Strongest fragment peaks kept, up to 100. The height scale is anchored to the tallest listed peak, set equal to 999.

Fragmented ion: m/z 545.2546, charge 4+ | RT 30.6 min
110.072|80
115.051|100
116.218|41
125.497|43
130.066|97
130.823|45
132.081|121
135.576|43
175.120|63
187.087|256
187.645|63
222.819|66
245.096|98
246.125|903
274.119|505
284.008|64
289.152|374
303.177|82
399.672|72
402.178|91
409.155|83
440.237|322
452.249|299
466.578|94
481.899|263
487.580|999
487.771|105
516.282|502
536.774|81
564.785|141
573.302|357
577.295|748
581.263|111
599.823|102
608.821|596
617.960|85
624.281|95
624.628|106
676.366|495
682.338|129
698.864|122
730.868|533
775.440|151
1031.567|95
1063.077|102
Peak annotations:
* 175.12 = y1 +R
* 303.18 = y2 +Q
* 440.24 = y3 +H
* 577.30 = y4 +H
* 289.15 = y4^2
* 676.37 = y5 +V
* 775.44 = y6 +V
* 452.25 = y8^2 +GA
* 487.77 = y9^2 +A
* 1031.57 = y10 +G
* 516.28 = y10^2
* 573.30 = y11^2 +N
* 608.82 = y12^2 +A
* 682.34 = y13^2 +M(+15.99)
* 730.87 = y14^2 +P
* 487.58 = y14^3
* 274.12 = b2 +SW
* 402.18 = b3 +Q
* 564.79 = y11-NH3^2
* 698.86 = y14-CH4SO^2
* 246.13 = a2
* 245.10 = internal-PM(+15.99)
* 110.07 = imm. H
Hits:
- SWQGDGSPM(+15.99)ANGAGAVVHHQR: secure
PTMs: oxidation on M9
Formula: C90H136N32O30S
Calculated mass: 2176.9821 Da
Source protein: Epsin-3 (EPN3, Q9H201)
Location: 258-278
Organism: Homo sapiens
Measured neutral mass: 2176.989 Da
Residues whose order the peaks leave open: S1-W2, G4-S7, G14-A15

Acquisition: The biological material was derived from Homo sapiens. The protease used was trypsin. Fragmentation by HCD.